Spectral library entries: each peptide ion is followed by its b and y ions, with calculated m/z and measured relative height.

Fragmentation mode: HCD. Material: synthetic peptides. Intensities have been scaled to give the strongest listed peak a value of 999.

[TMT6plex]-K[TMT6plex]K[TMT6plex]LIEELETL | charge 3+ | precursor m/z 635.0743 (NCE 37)
132.102  180 [y(1)]
233.150  320 [y(2)]
294.218  20 [b(1)++]
472.847  40 [b(2)++]
529.389  100 [b(3)++]
585.931  130 [b(4)++]
587.428  20 [b(1)]
650.452  280 [b(5)++]
714.973  999 [b(6)++]
771.515  310 [b(7)++]
836.037  370 [b(8)++]
886.560  20 [b(9)++]

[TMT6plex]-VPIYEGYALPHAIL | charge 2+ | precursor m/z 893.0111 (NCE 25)
329.239  679 [b(1)]
453.282  60 [y(4)]
539.375  40 [b(3)]
550.335  779 [y(5)]
663.419  60 [y(6)]
702.439  30 [b(4)]
728.895  10 [y(13)++]
734.456  20 [y(7)]
735.403  599 [b(11)++]
770.922  999 [b(12)++]
827.464  769 [b(13)++]
831.481  60 [b(5)]
888.503  60 [b(6)]
954.541  10 [y(9)]
1051.566  50 [b(7)]
1122.603  190 [b(8)]
1235.687  569 [b(9)]
1456.783  110 [y(13)]

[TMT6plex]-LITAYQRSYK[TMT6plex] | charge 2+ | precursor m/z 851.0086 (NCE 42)
343.254  999 [b(1)]
376.276  500 [y(1)]
456.338  420 [b(2)]
539.339  130 [y(2)]
557.386  280 [b(3)]
626.371  240 [y(3)]
628.423  310 [b(4)]
782.472  50 [y(4)]
791.486  160 [b(5)]
919.545  120 [b(6)]
1075.646  60 [b(7)]
1144.631  70 [y(7)]
1245.679  170 [y(8)]
1325.741  40 [b(9)]
1358.763  130 [y(9)]